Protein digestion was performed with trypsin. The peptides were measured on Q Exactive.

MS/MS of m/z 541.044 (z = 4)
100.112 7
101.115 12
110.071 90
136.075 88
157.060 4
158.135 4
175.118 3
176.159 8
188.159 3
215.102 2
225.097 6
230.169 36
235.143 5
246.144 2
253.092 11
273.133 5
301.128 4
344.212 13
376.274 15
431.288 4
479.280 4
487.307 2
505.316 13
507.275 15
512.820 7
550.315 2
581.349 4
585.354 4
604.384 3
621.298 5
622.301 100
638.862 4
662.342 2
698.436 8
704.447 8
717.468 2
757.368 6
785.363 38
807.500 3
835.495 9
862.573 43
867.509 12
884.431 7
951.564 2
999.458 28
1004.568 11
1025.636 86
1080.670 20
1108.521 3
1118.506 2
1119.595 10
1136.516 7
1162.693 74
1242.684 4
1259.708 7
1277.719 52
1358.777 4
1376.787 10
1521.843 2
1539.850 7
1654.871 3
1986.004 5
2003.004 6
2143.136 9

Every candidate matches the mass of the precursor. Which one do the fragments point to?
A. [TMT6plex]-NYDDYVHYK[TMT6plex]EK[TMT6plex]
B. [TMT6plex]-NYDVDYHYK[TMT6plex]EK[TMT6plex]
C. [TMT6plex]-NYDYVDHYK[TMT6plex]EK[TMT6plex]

C.

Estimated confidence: 0.99
Fragment assignments: [(622.301, "b3+"), (110.071, "Imm-H"), (136.075, "Imm-Y"), (1025.636, "y4+"), (1162.693, "y5+"), (1277.719, "y6+"), (862.573, "y3+"), (785.363, "b4+"), (230.169, "intact tag"), (999.458, "b6+"), (376.274, "y1+"), (507.275, "b2+"), (505.316, "y2+"), (344.212, "b1+"), (253.092, "internal-DH"), (1376.787, "y7+"), (1539.850, "y8+"), (1136.516, "b7+"), (884.431, "b5+"), (1259.708, "y6-H2O+"), (225.097, "internal-DH-CO"), (757.368, "a4+"), (273.133, "internal-HY-CO"), (479.280, "a2+"), (301.128, "internal-HY"), (1358.777, "y7-H2O+"), (1654.871, "y9+"), (1108.521, "a7+"), (1521.843, "y8-H2O+"), (215.102, "internal-VD"), (487.307, "y2-H2O+"), (1118.506, "b7-H2O+")]